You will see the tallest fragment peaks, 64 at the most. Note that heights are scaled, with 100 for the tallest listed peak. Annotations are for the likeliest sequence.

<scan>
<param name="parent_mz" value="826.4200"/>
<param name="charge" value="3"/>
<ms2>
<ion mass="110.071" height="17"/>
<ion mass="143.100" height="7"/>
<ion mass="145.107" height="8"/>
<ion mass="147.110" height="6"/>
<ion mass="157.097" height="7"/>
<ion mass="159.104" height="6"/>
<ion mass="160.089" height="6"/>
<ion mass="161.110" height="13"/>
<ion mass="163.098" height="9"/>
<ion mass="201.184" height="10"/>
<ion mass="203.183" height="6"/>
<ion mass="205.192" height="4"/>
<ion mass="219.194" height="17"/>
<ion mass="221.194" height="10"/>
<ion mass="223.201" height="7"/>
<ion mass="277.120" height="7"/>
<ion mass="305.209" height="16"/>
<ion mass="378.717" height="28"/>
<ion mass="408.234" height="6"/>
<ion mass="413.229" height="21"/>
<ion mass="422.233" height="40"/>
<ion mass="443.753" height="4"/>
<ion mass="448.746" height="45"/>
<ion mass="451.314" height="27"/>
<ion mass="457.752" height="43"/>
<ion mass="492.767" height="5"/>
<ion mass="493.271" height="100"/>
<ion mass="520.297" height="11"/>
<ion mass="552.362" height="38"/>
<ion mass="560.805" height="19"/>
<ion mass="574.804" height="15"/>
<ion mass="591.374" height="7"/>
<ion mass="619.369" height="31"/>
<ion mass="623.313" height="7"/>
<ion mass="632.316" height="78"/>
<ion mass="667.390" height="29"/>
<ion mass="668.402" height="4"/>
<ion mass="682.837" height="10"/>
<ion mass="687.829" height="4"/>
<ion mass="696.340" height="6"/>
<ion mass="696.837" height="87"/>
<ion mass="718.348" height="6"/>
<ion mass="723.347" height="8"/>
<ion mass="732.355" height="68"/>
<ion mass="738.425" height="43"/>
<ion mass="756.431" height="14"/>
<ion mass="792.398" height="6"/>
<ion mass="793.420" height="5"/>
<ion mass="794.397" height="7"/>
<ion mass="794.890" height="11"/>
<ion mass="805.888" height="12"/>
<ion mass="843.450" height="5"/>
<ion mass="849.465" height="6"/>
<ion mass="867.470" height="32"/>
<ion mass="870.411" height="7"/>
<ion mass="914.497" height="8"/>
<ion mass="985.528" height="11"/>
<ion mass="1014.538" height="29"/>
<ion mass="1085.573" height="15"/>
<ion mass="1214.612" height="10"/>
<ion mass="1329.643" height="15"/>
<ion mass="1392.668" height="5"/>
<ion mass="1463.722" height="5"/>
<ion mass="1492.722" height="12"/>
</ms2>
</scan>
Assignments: 451.314 is y1 +K(itraq8), 552.362 is y2 +T, 667.390 is y3 +D, 738.425 is y4 +A, 867.470 is y5 +E, 1014.538 is y6 +F, 1085.573 is y7 +A, 1214.612 is y8 +E, 1329.643 is y9 +D, 520.297 is b3 +(itraq8)-SAG, 619.369 is b4 +V, 756.431 is b5 +H, 378.717 is b5++, 422.233 is b6++ +S, 914.497 is b7 +A, 457.752 is b7++, 985.528 is b8 +A, 493.271 is b8++, 574.804 is b9++ +Y, 632.316 is b10++ +D, 1392.668 is b11 +E, 696.837 is b11++, 732.355 is b12++ +A, 805.888 is b13++ +F, 870.411 is b14++ +E, 849.465 is y5-H2O, 413.229 is b6-H2O++, 448.746 is b7-H2O++, 623.313 is b10-H2O++, 687.829 is b11-H2O++, 723.347 is b12-H2O++, 591.374 is a4, 157.097 is int(GV), 277.120 is int(FE), 110.071 is immonium H, 305.209 is whole tag
Leading candidate: (itraq8)-SAGVHSAAYDEAFEADTK(itraq8)
How sure: 99%
Calculated monoisotopic mass: 2476.2332 Da | Mass error: +2.0 ppm | Explained intensity: 81% | Bond coverage: 15 of 17 | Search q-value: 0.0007 | Protein's organism: Phaeodactylum tricornutum | Residues the ladder does not order: S1-G3

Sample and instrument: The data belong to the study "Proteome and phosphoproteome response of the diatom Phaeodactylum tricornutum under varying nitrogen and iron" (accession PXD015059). The analysed material came from Phaeodactylum tricornutum. Conditions of this sample: material: cells. Proteins were cut into peptides with trypsin. Measured on LTQ Orbitrap Velos.